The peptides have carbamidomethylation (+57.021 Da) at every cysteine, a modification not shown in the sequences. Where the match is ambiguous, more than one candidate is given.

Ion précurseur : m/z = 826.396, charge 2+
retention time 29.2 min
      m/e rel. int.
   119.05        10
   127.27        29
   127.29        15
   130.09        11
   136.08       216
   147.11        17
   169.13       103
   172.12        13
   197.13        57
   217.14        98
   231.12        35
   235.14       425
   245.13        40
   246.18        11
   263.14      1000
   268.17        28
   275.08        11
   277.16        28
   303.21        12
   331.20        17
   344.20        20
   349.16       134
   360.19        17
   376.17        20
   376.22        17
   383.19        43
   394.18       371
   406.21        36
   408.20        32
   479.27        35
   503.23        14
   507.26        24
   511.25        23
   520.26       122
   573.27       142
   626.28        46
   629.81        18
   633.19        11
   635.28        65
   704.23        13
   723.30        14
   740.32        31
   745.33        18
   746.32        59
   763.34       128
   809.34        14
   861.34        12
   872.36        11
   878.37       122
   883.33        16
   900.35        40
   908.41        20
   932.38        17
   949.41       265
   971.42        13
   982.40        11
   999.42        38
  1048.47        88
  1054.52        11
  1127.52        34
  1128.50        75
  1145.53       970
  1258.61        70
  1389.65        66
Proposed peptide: YVMLPVADQDNCVK (confidence 0.99)
Mods: only the fixed ones; Chemical formula: C71H114N18O23S2; Matched intensity: 88%; Precursor neutral mass: 1650.777 Da; Order not shown by the fragments: Y1-V2
Matched peaks:
263.14	b2
1145.53	y10
235.14	a2
394.18	b3
949.41	y8
136.08	immonium Y
573.27	y10^2+
763.34	y6
878.37	y7
520.26	y4
169.13	PV-28 internal
1048.47	y9
1128.50	y10-17
1258.61	y11
1389.65	y12
635.28	y5
746.32	y6-17
197.13	PV internal
626.28	PVADQD internal
383.19	PVAD internal
245.13	b2-18
406.21	y3
231.12	VM internal
479.27	a4
1127.52	y10-18
268.17	PVA internal
507.26	b4
511.25	PVADQ internal
376.17	b3-18
344.20	VML internal
629.81	y11^2+
745.33	y6-18
147.11	y1
932.38	y8-17
503.23	y4-17
861.34	y7-17
246.18	y2
275.08	NC internal
130.09	y1-17

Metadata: The biological material was derived from Ursus arctos arctos. The protease here was trypsin. Measured on Q Exactive HF (HCD).